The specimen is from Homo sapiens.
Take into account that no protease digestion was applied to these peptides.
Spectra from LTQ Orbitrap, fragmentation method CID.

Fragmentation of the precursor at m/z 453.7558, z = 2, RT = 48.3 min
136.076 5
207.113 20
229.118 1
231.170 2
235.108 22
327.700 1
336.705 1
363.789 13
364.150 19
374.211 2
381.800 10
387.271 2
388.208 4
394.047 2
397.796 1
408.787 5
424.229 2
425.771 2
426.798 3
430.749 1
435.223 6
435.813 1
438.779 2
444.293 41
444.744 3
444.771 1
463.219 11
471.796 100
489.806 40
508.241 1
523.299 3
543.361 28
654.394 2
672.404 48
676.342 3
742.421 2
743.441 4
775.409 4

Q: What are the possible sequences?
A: YAEVGRVL
Confidence: firm, 99%

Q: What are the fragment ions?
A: 672.404 [y6], 444.293 [y4], 543.361 [y5], 235.108 [b2], 207.113 [a2], 364.150 [b3], 463.219 [b4], 435.223 [a4], 136.076 [imm(Y)], 743.441 [y7], 775.409 [b7], 388.208 [b7 2+], 676.342 [b6], 654.394 [y6-H2O], 231.170 [y2], 387.271 [y3], 327.700 [y6-H2O 2+], 229.118 [internal-EV], 336.705 [y6 2+]

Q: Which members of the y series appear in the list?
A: y2, y3, y4, y5, y6 and y7.

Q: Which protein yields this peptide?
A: Ankyrin repeat and KH domain-containing protein 1 (ANKHD1, Q8IWZ3), residues 1269 to 1276 (shared; other genes: 1).

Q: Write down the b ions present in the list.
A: b2, b3, b4, b6 and b7.